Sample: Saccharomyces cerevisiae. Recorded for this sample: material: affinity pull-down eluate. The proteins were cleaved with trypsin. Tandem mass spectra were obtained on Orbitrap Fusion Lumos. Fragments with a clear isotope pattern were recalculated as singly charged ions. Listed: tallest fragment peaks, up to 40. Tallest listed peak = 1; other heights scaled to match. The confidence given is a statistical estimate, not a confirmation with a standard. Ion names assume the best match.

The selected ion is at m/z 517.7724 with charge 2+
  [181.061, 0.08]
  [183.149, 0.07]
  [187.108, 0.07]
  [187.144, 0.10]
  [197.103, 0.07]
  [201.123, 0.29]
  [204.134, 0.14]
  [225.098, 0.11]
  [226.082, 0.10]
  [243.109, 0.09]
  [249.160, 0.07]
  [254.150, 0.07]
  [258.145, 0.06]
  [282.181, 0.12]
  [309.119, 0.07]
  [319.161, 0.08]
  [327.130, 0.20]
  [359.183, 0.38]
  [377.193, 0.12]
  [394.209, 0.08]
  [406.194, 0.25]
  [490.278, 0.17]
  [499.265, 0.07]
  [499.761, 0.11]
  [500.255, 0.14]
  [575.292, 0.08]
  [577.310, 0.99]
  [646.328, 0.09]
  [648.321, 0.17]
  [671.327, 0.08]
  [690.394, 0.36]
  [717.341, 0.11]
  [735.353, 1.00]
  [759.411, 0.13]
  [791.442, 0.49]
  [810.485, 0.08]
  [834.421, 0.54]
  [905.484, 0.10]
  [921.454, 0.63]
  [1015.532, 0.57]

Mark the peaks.
- 204.134: y2 +GK
- 319.161: y3 +D
- 406.194: y4 +S
- 648.321: y6 +EI
- 735.353: y7 +S
- 834.421: y8 +V
- 921.454: y9 +S
- 201.123: b2 +LS
- 187.108: y2-NH3
- 717.341: y7-H2O
- 282.181: b3-H2O

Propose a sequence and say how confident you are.
1. LSVSEISDGK - 0.99

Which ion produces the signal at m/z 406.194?
m/z 406.194 = y4; the last 4 residues (SDGK), charge 1+.

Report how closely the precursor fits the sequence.
Computed m/z 517.7719, giving +1.1 ppm error.

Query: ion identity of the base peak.
The ion y7 gives the peak at m/z 735.353; it corresponds to the last 7 residues (SEISDGK), charge 1+.

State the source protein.
Mediator of RNA polymerase II transcription subunit 16 (SIN4, P32259), residues 913 to 922.